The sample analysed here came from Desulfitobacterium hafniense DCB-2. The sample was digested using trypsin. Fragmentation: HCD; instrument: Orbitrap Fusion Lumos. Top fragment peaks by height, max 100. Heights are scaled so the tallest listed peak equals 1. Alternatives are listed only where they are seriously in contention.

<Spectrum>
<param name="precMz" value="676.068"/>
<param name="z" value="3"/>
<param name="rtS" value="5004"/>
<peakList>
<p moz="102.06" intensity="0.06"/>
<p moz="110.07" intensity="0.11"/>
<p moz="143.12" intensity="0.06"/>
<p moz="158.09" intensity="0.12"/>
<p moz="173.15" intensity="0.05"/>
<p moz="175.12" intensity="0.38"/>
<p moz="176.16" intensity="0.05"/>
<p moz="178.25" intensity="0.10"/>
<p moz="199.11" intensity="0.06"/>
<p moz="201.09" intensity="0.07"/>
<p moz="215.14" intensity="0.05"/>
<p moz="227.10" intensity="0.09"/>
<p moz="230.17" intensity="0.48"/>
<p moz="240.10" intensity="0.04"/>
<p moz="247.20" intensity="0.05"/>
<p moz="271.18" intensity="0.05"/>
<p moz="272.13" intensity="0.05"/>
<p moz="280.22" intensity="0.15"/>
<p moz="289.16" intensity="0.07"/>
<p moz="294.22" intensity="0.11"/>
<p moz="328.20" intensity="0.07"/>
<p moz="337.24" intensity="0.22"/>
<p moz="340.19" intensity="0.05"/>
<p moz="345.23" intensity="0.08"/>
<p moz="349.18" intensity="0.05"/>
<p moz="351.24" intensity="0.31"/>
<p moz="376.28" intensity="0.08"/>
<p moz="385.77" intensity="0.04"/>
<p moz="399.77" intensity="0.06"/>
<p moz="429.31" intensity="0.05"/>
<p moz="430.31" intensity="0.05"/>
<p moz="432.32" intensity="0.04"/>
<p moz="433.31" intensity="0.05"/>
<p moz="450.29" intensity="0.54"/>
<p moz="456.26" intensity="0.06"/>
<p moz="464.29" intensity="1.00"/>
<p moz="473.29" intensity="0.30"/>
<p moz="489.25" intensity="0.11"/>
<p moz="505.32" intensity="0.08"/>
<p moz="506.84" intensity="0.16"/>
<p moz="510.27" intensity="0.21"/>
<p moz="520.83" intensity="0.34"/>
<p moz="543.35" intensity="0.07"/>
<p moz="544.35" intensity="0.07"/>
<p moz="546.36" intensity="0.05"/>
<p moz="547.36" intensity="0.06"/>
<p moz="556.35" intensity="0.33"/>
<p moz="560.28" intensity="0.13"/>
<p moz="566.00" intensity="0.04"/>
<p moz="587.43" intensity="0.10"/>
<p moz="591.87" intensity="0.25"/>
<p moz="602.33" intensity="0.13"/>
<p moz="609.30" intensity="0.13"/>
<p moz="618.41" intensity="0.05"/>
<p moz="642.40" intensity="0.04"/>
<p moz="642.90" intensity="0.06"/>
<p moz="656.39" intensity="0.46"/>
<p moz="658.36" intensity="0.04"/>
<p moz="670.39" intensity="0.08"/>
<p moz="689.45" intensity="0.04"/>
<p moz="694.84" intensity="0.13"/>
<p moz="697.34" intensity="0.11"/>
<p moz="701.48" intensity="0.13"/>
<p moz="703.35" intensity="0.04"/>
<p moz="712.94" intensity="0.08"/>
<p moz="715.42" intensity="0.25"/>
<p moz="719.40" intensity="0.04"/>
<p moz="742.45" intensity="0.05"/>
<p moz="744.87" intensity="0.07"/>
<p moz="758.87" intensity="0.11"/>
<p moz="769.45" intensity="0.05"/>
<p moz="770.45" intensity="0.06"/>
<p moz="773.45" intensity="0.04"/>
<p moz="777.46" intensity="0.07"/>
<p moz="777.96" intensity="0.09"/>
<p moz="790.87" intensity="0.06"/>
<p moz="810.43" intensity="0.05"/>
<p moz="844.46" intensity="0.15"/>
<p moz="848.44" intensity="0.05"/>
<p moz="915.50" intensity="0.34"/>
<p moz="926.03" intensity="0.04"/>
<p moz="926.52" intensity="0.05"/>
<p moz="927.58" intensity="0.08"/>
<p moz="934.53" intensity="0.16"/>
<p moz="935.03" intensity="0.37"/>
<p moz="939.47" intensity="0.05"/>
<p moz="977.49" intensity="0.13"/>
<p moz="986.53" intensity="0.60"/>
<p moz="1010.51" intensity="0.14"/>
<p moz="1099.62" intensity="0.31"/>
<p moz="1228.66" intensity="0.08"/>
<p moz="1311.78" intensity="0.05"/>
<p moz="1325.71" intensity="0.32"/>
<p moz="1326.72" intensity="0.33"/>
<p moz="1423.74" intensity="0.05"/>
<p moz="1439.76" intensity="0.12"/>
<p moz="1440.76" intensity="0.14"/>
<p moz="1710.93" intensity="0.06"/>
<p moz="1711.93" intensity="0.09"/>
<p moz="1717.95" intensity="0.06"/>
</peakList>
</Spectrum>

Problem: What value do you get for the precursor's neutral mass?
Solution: Mass (neutral) 2025.182 Da, computed as (m/z − 1.00728) × 3.

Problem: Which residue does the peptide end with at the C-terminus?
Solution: Arginine (R).

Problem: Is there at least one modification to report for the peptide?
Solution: Yes, the peptide has a TMT 6/10/11-plex tag on the N-terminus and a TMT 6/10/11-plex tag on K1.

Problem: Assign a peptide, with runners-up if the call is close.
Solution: [TMT6plex]-K[TMT6plex]NPEIAAEIEQGIR
Estimated probability: 99%

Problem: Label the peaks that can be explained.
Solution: 102.06 is imm(E) | 158.09 is y1-NH3 | 175.12 is y1 | 199.11 is internal PE-CO | 201.09 is internal AE | 227.10 is internal PE | 230.17 is cleaved tag | 271.18 is y2-NH3 | 272.13 is internal AAE | 294.22 is b1^2 | 328.20 is y3-NH3 | 340.19 is internal PEI | 345.23 is y3 | 351.24 is b2^2 | 399.77 is b3^2 | 456.26 is y4-NH3 | 464.29 is b4^2 | 473.29 is y4 | 520.83 is b5^2 | 556.35 is b6^2 | 587.43 is b1 | 591.87 is b7^2 | 602.33 is y5 | 656.39 is b8^2 | 670.39 is p-NH3^3 | 701.48 is b2 | 712.94 is b9^2 | 715.42 is y6 | 777.46 is b10^2 | 777.96 is b10^2+i | 844.46 is y7 | 915.50 is y8 | 927.58 is b4 | 986.53 is y9 | 1099.62 is y10 | 1228.66 is y11 | 1311.78 is b8 | 1325.71 is y12 | 1326.72 is y12+i | 1439.76 is y13 | 1440.76 is y13+i